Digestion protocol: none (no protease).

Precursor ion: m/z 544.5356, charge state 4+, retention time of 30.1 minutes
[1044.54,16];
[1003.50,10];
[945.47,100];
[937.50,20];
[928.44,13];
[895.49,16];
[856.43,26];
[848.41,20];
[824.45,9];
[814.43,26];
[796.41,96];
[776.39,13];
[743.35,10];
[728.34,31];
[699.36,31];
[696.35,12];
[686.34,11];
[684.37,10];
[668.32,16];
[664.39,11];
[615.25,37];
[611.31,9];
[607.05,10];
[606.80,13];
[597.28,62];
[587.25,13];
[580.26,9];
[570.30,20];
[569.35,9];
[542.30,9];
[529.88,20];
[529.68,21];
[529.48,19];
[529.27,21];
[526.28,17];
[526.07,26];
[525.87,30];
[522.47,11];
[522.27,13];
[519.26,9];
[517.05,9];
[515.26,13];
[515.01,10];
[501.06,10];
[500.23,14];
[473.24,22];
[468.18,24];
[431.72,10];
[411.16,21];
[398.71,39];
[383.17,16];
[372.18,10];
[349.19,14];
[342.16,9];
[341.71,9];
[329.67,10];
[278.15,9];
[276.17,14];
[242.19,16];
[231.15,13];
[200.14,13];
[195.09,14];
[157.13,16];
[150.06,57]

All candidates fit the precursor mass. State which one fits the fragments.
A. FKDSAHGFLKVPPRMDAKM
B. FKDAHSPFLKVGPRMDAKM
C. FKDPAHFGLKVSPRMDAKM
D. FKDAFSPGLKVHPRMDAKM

A

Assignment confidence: 99%
Labelled peaks: 945.47 -> y8, 597.28 -> PPRMD internal, 150.06 -> y1, 699.36 -> PRMDAK internal, 473.24 -> y8++, 411.16 -> DSAH internal, 848.41 -> y7, 668.32 -> b6-H2O, 1044.54 -> y9, 349.19 -> y3, 500.23 -> PRMD internal, 276.17 -> b2, 928.44 -> y8-NH3, 686.34 -> b6, 372.18 -> b7++, 1003.50 -> b9, 743.35 -> b7, 342.16 -> HGF internal, 278.15 -> y2